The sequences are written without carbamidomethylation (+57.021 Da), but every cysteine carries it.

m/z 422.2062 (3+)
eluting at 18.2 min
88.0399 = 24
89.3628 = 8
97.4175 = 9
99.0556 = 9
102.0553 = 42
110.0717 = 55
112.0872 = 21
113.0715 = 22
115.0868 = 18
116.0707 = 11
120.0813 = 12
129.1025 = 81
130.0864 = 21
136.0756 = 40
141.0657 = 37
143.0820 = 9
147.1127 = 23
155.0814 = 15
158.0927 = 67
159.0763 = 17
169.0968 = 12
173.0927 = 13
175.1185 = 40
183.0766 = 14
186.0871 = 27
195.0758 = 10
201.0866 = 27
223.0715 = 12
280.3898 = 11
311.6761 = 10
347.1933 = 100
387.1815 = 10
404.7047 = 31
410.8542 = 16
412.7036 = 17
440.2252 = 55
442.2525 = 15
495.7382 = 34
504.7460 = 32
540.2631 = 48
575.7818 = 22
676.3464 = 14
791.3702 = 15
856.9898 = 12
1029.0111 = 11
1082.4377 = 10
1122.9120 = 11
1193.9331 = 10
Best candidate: NAAEADAYRQR [99%]
PTMs: none
Precursor error: +0.9 ppm
Order not fixed by the main ion series: Y8-Q10
Peak assignments: y1 (175.1185), y4^2 (311.6761), y5^2 (347.1933), y6^2 (404.7047), y7^2 (440.2252), y8^2 (504.7460), y9^2 (540.2631), y10^2 (575.7818), b2 (186.0871), y3-17 (442.2525), y5-17 (676.3464), y6-17 (791.3702), y8-18^2 (495.7382), a2 (158.0927), int AA-28 (115.0868), int AA (143.0820), int AE-28 (173.0927), int AE-18 (183.0766), int AE (201.0866), D immonium (88.0399), E immonium (102.0553), R-17 immonium (112.0872), Y immonium (136.0756)

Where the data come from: Digestion of the proteins employed trypsin. Precursors were fragmented using HCD; instrument: Q Exactive.